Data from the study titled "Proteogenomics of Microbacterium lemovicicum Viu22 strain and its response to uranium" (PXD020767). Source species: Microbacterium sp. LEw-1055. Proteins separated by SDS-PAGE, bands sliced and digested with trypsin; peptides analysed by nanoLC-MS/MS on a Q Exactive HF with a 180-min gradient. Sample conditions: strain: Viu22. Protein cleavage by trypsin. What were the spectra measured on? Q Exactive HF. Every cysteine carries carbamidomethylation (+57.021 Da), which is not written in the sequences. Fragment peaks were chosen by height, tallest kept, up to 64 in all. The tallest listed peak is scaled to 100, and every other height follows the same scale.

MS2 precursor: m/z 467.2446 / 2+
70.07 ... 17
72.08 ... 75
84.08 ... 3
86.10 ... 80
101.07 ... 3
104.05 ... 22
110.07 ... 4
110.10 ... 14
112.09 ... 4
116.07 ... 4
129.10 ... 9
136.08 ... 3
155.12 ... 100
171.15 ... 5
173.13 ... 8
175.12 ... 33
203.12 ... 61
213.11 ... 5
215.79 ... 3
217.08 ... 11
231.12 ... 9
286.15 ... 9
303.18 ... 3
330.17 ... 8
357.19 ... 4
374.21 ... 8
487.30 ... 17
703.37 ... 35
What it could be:
* VMSELAQR - secure, 99%
Elemental formula: C38H68N12O13S
Backbone bonds with an ion: 5 of 7
Fragment ions:
| m/z | ion |
|---|---|
| 175.12 | y1 +R |
| 303.18 | y2 +Q |
| 374.21 | y3 +A |
| 487.30 | y4 +L |
| 703.37 | y6 +SE |
| 231.12 | b2 +VM |
| 286.15 | y2-NH3 |
| 357.19 | y3-NH3 |
| 213.11 | b2-H2O |
| 203.12 | a2 |
| 217.08 | internal SE |
| 330.17 | internal SEL |
| 72.08 | imm V |
| 86.10 | imm L/I |
| 101.07 | imm Q |
| 104.05 | imm M |
| 112.09 | imm R-NH3 |